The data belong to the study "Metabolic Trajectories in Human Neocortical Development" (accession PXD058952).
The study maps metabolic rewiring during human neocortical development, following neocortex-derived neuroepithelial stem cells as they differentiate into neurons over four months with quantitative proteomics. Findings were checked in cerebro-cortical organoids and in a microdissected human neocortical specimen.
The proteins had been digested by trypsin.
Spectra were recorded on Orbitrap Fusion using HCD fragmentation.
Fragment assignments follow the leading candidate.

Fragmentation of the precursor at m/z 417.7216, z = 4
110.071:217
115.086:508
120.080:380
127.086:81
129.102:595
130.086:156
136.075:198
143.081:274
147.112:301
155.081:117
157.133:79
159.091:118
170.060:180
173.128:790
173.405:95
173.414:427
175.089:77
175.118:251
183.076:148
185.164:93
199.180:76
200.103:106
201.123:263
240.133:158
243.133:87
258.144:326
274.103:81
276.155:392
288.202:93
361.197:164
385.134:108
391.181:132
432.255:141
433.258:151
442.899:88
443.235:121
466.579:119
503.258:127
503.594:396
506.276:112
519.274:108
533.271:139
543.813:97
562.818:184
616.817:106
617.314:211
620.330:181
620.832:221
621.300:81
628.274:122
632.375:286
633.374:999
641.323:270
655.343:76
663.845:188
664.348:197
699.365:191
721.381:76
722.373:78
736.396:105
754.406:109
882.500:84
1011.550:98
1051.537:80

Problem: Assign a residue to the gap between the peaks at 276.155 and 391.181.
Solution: The gap equals 115.026 and corresponds to aspartate (D), which has a residue mass of 115.027.

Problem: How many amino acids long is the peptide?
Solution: Residues: 15.

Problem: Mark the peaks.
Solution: 147.112 y1, 276.155 y2, 391.181 y3, 641.323 y5, 754.406 y6, 882.500 y7, 1011.550 y8, 506.276 y8(2+), 562.818 y9(2+), 620.330 y10(2+), 663.845 y11(2+), 442.899 y11(3+), 699.365 y12(2+), 466.579 y12(3+), 143.081 b2, 129.102 y1-H2O, 130.086 y1-NH3, 258.144 y2-H2O, 736.396 y6-H2O, 115.086 a2, 274.103 int. ASD, 110.071 H immonium, 443.235 y11(3+)+i, 620.832 y10(2+)+i, 664.348 y11(2+)+i

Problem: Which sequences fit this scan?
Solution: AAQASDLEKIHLDEK
Confidence in the match: confident

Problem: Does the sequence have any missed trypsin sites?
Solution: Cleavage was missed after K9, for a total of 1.

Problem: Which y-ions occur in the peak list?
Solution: y1, y2, y3, y5, y6, y7, y8, y9, y10, y11 and y12.